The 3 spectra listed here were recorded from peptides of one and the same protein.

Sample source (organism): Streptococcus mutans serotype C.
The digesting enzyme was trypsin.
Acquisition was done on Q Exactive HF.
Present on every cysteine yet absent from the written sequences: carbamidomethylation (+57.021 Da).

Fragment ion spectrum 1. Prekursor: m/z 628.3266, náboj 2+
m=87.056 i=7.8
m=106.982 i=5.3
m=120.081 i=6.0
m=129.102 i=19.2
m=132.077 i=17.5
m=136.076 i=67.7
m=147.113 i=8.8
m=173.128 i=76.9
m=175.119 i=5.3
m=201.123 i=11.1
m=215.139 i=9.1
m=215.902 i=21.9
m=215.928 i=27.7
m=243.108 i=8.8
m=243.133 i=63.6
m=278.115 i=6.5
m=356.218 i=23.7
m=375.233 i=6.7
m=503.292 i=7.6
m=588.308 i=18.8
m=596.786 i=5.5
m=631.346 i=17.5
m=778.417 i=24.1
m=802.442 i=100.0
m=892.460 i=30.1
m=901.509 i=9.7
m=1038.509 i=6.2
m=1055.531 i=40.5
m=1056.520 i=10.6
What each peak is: [(175.119, "y1"), (375.233, "y3"), (503.292, "y4"), (631.346, "y5"), (778.417, "y6"), (892.460, "y7"), (1055.531, "y8"), (201.123, "b2"), (1038.509, "y8-NH3"), (173.128, "a2"), (278.115, "int YN"), (87.056, "imm N"), (120.081, "imm F"), (136.076, "imm Y")]
Top candidate: SIYNFQQSIR (99%)

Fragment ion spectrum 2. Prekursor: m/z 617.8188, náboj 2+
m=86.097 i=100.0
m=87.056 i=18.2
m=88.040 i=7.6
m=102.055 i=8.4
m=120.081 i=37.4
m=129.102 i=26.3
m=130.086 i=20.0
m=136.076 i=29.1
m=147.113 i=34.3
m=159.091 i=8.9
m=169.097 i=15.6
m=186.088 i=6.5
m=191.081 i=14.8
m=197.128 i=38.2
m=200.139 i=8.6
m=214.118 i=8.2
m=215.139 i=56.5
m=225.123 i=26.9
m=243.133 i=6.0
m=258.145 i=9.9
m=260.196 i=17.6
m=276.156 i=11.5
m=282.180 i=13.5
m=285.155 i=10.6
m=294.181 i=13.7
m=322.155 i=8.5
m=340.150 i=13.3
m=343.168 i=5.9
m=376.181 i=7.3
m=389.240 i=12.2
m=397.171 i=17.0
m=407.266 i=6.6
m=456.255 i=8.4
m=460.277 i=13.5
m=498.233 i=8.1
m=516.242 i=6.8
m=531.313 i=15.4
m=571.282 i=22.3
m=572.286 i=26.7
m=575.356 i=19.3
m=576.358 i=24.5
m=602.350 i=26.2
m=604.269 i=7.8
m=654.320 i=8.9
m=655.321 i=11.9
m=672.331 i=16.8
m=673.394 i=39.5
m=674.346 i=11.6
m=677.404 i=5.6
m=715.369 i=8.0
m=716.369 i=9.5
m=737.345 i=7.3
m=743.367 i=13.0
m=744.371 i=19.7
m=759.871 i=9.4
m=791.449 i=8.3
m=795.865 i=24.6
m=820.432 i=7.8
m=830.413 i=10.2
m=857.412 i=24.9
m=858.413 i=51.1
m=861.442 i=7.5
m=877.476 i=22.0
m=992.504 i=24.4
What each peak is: [(147.113, "y1"), (276.156, "y2"), (389.240, "y3"), (460.277, "y4"), (531.313, "y5"), (602.350, "y6"), (673.394, "y7"), (877.476, "y9"), (992.504, "y10"), (243.133, "b2"), (129.102, "y1-H2O"), (130.086, "y1-NH3"), (258.145, "y2-H2O"), (225.123, "b2-H2O"), (340.150, "b3-H2O"), (397.171, "b4-H2O"), (102.055, "a1"), (215.139, "a2"), (214.118, "int AAA"), (285.155, "int AAAA"), (86.097, "imm L/I"), (88.040, "imm D"), (120.081, "imm F")]
Top candidate: ELDGFAAAAIEK (99%)
Likely co-fragmented peptide: RGELDTANISNTPALFK (3+, m/z 616.33): y2 294.181, y3 407.266, b4 456.255, b5 571.282, y5 575.356, b6 672.331, b7 743.367, b8 857.412

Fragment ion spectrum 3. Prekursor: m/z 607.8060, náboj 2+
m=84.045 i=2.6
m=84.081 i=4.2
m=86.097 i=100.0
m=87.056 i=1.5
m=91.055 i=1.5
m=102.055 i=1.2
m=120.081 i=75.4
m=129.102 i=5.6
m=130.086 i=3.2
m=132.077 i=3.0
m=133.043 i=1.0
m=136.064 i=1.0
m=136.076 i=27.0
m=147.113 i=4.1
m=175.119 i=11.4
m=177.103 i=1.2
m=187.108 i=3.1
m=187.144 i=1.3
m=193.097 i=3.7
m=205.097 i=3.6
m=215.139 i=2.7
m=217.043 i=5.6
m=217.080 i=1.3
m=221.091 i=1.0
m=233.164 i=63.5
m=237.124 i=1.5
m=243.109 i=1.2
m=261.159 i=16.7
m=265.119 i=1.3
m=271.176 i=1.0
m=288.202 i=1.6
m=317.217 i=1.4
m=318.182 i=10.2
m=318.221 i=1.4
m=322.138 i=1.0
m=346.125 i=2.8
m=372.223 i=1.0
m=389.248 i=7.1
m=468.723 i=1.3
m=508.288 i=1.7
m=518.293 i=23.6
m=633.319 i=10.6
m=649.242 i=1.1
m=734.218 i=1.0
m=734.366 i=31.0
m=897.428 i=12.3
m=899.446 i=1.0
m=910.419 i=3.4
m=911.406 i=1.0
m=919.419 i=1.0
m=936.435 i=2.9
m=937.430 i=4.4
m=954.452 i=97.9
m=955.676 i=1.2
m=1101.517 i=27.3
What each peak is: [(175.119, "y1"), (288.202, "y2"), (389.248, "y3"), (518.293, "y4"), (633.319, "y5"), (734.366, "y6"), (897.428, "y7"), (954.452, "y8"), (1101.517, "y9"), (261.159, "b2"), (318.182, "b3"), (271.176, "y2-NH3"), (372.223, "y3-NH3"), (936.435, "y8-H2O"), (937.430, "y8-NH3"), (468.723, "y8-H2O²⁺"), (233.164, "a2"), (177.103, "int FG-CO"), (187.144, "int TI-CO"), (193.097, "int GY-CO"), (205.097, "int FG"), (215.139, "int TI"), (217.080, "int TD"), (221.091, "int GY"), (237.124, "int YT-CO"), (265.119, "int YT"), (322.138, "int GYT"), (346.125, "int TDE"), (84.045, "imm E-H2O"), (86.097, "imm L/I"), (102.055, "imm E"), (120.081, "imm F"), (136.076, "imm Y")]
Top candidate: IFGYTDETIR (99%)

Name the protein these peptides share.
Glutamate synthase large subunit (gltB, A0AAX1K0V6).